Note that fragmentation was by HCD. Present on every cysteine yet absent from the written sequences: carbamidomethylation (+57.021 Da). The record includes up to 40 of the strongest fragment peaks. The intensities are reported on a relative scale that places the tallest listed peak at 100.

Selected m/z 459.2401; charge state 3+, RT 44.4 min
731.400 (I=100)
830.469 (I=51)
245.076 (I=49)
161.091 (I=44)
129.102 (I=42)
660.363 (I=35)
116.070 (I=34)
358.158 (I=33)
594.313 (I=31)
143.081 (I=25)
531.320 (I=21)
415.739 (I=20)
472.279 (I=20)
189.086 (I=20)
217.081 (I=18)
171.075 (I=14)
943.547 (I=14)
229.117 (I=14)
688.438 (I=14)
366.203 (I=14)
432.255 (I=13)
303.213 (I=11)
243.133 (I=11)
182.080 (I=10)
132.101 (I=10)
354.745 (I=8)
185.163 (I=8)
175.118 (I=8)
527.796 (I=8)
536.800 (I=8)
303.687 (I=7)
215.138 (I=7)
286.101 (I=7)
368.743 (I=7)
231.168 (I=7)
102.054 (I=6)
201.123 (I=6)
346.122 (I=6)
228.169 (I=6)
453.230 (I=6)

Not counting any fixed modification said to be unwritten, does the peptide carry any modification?
No reportable modification.

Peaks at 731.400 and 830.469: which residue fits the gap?
The observed gap, 99.069, agrees with the residue mass of valine (V), 99.068.

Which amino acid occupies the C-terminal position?
Residue: arginine (R).

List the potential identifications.
STDELVAEVEKR 0.99

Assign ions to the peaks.
102.054,immonium E
161.091,a2
171.075,b2-18
175.118,y1
189.086,b2
201.123,int. EV-28
215.138,int. EL-28
217.081,int. TD
229.117,int. EV
243.133,int. EL
245.076,int. DE
286.101,b3-18
303.213,y2
346.122,int. TDE
358.158,int. DEL
366.203,y6(2+)
415.739,y7(2+)
432.255,y3
453.230,precursor-18(3+)
472.279,y8(2+)
527.796,y9-18(2+)
531.320,y4
536.800,y9(2+)
594.313,y10(2+)
660.363,y5
731.400,y6
830.469,y7
943.547,y8